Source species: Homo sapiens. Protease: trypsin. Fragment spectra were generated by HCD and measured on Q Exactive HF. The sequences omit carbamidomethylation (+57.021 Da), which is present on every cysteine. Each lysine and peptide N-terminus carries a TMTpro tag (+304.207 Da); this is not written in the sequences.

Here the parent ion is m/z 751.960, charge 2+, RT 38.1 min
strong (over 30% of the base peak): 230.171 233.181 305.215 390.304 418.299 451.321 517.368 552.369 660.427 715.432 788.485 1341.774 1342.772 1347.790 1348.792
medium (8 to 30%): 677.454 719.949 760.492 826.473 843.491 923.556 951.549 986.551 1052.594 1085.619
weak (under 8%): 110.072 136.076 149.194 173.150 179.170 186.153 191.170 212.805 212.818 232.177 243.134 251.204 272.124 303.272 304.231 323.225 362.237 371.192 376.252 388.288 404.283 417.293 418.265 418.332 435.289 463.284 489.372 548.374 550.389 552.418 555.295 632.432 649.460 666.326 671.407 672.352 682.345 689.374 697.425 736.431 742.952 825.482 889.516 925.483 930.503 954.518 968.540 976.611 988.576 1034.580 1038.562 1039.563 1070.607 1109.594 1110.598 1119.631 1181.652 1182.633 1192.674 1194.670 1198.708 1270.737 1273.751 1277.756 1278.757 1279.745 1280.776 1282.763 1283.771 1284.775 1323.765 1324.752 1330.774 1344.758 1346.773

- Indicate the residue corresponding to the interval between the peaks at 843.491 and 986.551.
  Here the gap is 143.060, a match for glutamate (E) with methylation with its residue mass of 143.058.

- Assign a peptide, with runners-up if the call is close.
  LVE(me)QYTK (prob. 90%)

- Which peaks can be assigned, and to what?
  136.08,Y immonium
243.13,internal-VE(me)
272.12,internal-E(me)Q
305.22,cleaved tag
371.19,internal-VE(me)Q
390.30,a1
418.30,b1
451.32,y1
489.37,a2
517.37,b2
552.37,y2
632.43,a3
660.43,b3
697.43,y3-H2O
715.43,y3
742.95,precursor-H2O++
760.49,a4
788.49,b4
825.48,y4-H2O
843.49,y4
923.56,a5
951.55,b5
968.54,y5-H2O
986.55,y5
1034.58,b6-H2O
1052.59,b6
1085.62,y6

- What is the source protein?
  Splicing factor 3A subunit 1 (SF3A1, Q15459), residues 211 to 217.

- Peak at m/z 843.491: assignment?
  The signal at m/z 843.491 is annotated y4: the last 4 residues (QYTK), charge 1+.